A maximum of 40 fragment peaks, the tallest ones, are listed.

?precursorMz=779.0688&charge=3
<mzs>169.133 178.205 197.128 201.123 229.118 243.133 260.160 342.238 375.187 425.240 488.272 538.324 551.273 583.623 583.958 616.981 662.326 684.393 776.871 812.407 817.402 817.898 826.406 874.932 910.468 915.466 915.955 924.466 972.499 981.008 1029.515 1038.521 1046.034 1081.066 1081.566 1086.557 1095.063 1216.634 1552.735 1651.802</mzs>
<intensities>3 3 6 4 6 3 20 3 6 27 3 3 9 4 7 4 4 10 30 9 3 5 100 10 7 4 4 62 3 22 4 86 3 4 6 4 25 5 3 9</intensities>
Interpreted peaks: [(260.160, "y(2) +LQ"), (375.187, "y(3) +D"), (488.272, "y(4) +I"), (684.393, "y(6) +PV"), (1552.735, "b(14)"), (776.871, "b(14)^2"), (1651.802, "b(15) +V"), (826.406, "b(15)^2"), (874.932, "b(16)^2 +P"), (924.466, "b(17)^2 +V"), (981.008, "b(18)^2 +I"), (1038.521, "b(19)^2 +D"), (1095.063, "b(20)^2 +L"), (243.133, "y(2)-NH3"), (662.326, "b(6)-H2O"), (817.402, "b(15)-H2O^2"), (817.898, "b(15)-NH3^2"), (915.466, "b(17)-H2O^2"), (915.955, "b(17)-NH3^2"), (972.499, "b(18)-NH3^2"), (1029.515, "b(19)-H2O^2"), (1086.557, "b(20)-NH3^2"), (169.133, "int(VP-CO)"), (197.128, "int(VP)"), (201.123, "int(DL-CO)"), (229.118, "int(DL)"), (425.240, "int(EVPV)"), (538.324, "int(PVIDL)")]
Top candidate: [Acetyl]-GSDLKHNGSSRELEVPVIDLQ
Reliability: 90%
Could also be: none
Formula: C99H163N29O36
Precursor mass error: +1.3 ppm
Cleavages seen: 7 of 20
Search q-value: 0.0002
Taxon: Physcomitrium patens
Order not shown by the fragments: G1-E14

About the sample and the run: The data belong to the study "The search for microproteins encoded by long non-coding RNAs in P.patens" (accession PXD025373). Species of origin: Physcomitrium patens. Conditions of this sample: material: gametophore; extract: endogenous peptides. Digestion: none; peptides measured without protease treatment. Fragmentation by HCD; spectra measured on Q Exactive HF.